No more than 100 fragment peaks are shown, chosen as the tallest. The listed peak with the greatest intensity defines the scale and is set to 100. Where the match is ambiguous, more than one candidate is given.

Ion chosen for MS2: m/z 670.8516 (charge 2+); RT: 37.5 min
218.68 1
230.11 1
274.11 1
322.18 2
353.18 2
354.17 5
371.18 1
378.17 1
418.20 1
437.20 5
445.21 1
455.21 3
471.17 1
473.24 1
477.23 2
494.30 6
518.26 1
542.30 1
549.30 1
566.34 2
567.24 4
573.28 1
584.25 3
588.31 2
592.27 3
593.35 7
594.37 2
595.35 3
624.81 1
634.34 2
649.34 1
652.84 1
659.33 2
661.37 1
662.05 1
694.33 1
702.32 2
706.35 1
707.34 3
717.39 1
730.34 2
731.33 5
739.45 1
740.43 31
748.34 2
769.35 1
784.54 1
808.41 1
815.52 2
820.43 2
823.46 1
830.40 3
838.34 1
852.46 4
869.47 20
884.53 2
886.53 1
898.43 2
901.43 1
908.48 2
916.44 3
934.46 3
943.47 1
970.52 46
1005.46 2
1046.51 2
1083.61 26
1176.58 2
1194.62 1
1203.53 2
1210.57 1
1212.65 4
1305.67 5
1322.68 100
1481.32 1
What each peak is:
a2 230.11
b3-H2O 353.18
int TEF 378.17
b4-NH3 455.21
int TEFV 477.23
y4 494.30
y9^2 542.30
b5-NH3 584.25
b6-H2O 730.34
b6-NH3 731.33
y6 740.43
b6 748.34
b7-NH3 830.40
y7-NH3 852.46
y7 869.47
b8-H2O 916.44
b8 934.46
y8 970.52
y9 1083.61
b10-H2O 1176.58
b10 1194.62
y10 1212.65
ID: QEITEFVSFLK, very high
Precursor mass error: -10.2 ppm; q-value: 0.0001; Protein match: AAA+ ATPase domain-containing protein (PDIGIT_LOCUS6185, A0A9W4UD28); Taxon: Periconia digitata; Residues the ladder does not order: F9-L10

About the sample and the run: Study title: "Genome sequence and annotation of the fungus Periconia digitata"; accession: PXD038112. The sample comes from Periconia digitata. Conditions of this sample: strain: Y3 (CNCM I-4278); material: mycelium. Digestion protease: trypsin. Instrument for these spectra: timsTOF Pro.